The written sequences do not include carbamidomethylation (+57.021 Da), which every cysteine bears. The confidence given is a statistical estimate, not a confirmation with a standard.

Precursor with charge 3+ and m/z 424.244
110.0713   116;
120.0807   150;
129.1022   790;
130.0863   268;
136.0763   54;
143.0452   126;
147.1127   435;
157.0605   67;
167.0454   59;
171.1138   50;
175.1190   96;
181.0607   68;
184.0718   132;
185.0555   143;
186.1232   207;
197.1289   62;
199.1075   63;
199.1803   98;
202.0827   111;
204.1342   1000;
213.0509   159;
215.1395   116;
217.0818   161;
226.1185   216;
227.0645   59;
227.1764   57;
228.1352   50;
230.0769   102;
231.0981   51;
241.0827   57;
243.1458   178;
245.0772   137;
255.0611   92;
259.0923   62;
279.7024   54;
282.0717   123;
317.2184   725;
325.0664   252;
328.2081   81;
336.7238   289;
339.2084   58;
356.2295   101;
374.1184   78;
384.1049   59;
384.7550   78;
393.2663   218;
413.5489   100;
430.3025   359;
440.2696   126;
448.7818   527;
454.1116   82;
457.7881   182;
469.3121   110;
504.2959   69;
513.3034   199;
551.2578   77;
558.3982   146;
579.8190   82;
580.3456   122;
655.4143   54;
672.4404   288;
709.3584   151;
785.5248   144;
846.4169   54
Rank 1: LLVVHYEELR - 90%
Modified residues: none; Molecular formula: C59H95N15O16; Explained intensity: 6%; Backbone bonds with an ion: 4 of 9; Protein match: Sialate:O-sulfotransferase 1 (WSCD1, Q658N2); Residues: 485-494; Precursor neutral mass: 1269.710 Da; Residues whose order the peaks leave open: Y6-L9
Ions assigned: 110.0713 [immonium H], 136.0763 [immonium Y], 175.1190 [y1], 199.1803 [a2], 227.1764 [b2], 709.3584 [y5], 846.4169 [y6]

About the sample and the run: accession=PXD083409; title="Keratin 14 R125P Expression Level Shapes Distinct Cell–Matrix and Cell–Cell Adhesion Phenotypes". The biological source of the sample is Homo sapiens. Sample conditions: material: integrin adhesion complexes from keratinocytes; time: 72 h culture; extract: DTBP-crosslinked integrin adhesion complex isolation, in-gel trypsin digestion. The sample was digested using trypsin. Note that the instrument was Q Exactive HF.